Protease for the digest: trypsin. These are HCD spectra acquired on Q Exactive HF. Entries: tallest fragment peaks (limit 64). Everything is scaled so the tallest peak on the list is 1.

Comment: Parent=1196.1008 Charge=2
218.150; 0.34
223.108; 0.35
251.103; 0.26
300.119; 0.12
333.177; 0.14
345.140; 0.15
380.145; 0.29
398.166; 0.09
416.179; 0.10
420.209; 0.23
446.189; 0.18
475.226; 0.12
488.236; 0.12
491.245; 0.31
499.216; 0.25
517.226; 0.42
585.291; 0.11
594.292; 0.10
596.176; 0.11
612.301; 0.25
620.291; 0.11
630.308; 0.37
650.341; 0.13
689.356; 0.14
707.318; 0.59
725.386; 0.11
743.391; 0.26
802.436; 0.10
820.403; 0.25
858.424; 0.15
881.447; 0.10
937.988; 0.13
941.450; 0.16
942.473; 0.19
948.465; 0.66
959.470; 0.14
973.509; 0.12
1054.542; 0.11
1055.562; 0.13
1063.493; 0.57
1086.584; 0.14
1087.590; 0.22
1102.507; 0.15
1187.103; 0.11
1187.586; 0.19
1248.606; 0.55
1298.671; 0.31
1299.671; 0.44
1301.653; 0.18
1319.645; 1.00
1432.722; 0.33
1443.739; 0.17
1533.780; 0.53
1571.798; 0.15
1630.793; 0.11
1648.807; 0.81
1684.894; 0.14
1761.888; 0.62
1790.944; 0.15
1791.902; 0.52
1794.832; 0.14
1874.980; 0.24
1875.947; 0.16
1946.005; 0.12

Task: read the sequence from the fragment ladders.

Neutral mass 2390.187 Da (precursor m/z 1196.1008, 2+).

For the y series, read from the C-terminus and start from water plus a proton (19.018):
y2 218.150: +199.132 = perhaps A + K (order unknown)
y3 333.177: +115.027 = D
y4 420.209: +87.032 = S
y5 491.245: +71.036 = A
y6 620.291: +129.046 = E
y7 707.318: +87.027 = S
y8 820.403: +113.085 = L/I
y 948.465: +128.062 = perhaps Q, or A + G (order unknown)
y 1063.493: +115.028 = D
y 1248.606: +185.113 = K(+57.02)
y 1319.645: +71.039 = A
y 1432.722: +113.077 = L/I
y 1533.780: +101.058 = T
y 1648.807: +115.027 = D
y 1761.888: +113.081 = L/I
y 1874.980: +113.092 = L/I
y 1946.005: +71.025 = A
Last y ion to whole peptide (MH+): 445.19 = a gap that this step does not resolve

b series from the N-terminal end, starting value H+ (1.007):
b 446.189: +445.182 = a gap that this step does not resolve
b 517.226: +71.037 = A
b 630.308: +113.082 = L/I
b 743.391: +113.083 = L/I
b 858.424: +115.033 = D
b 959.470: +101.046 = T
b 1443.739: +484.269 = a gap that this step does not resolve
b 1571.798: +128.059 = perhaps Q, or A + G (order unknown)
b 1684.894: +113.096 = L/I

Reading, N- to C-terminus: {445.182}ALLDTLAK(cam)D{128.059}LSEASD{199.132} (unresolved stretches are given as masses). L is written for L/I.

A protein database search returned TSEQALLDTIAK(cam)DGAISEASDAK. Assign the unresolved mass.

445.182: TSEQ, 445.181 by calculation
128.059: GA, 128.059 by calculation
199.132: AK, 199.132 by calculation
Calculated mass 2390.181 Da; observed 2390.187 Da.

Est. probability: 90%
Interpreted peaks:
218.150  y2
300.119  b3-H2O
333.177  y3
345.140  internal SEQ
416.179  internal SEQA
420.209  y4
446.189  b4
491.245  y5
499.216  b5-H2O
517.226  b5
612.301  b6-H2O
620.291  y6
630.308  b6
707.318  y7
725.386  b7-H2O
743.391  b7
820.403  y8
858.424  b8
881.447  y17^2
937.988  y18^2
941.450  b9-H2O
942.473  b18-NH3^2
948.465  y10
959.470  b9
973.509  y19^2
1054.542  b10-H2O
1063.493  y11
1187.103  precursor-H2O^2
1187.586  precursor-NH3^2
1248.606  y12
1319.645  y13
1432.722  y14
1443.739  b13
1533.780  y15
1571.798  b15
1630.793  y16-H2O
1648.807  y16
1684.894  b16
1761.888  y17
1874.980  y18
1946.005  y19